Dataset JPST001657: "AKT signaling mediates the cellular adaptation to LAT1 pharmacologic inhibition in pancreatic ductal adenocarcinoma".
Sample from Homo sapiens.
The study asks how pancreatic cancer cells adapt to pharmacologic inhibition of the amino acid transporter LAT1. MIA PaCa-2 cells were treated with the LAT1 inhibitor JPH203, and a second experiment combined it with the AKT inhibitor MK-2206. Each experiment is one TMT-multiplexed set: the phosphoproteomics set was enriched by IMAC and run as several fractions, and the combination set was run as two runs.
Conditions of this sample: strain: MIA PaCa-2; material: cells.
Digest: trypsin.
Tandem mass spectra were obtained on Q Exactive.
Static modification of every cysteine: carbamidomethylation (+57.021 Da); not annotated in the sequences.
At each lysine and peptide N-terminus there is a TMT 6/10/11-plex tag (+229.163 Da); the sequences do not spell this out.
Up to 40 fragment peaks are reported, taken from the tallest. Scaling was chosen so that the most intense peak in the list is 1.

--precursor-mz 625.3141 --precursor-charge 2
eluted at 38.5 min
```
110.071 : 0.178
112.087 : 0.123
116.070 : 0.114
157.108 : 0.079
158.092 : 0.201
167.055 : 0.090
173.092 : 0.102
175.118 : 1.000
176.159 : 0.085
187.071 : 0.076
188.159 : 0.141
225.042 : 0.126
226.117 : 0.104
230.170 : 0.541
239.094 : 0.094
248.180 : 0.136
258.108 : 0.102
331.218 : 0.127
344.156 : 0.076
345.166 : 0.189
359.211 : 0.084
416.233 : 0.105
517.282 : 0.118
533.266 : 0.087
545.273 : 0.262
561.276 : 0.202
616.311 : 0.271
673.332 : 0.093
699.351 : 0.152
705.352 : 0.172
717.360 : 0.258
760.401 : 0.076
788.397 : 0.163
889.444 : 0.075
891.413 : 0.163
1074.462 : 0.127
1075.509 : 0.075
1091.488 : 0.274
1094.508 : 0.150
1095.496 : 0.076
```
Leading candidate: EGEATATADR (high, 99%)
Precursor error: -1.0 ppm
Backbone bonds with an ion: 8 of 9
Protein: Protein AHNAK2 (AHNAK2, Q8IVF2)
Observed mass: 1248.614 Da
Ion assignments:
175.118 y1
533.266 y5
705.352 y7
891.413 y9
359.211 b1
416.233 b2
545.273 b3
616.311 b4
717.360 b5
788.397 b6
889.444 b7
1075.509 b9
157.108 y1-H2O
158.092 y1-NH3
344.156 y3-NH3
699.351 b5-H2O
331.218 a1
517.282 a3
760.401 a6
173.092 internal AT
187.071 internal GE
258.108 internal GEA
112.087 R-NH3 immonium
230.170 intact tag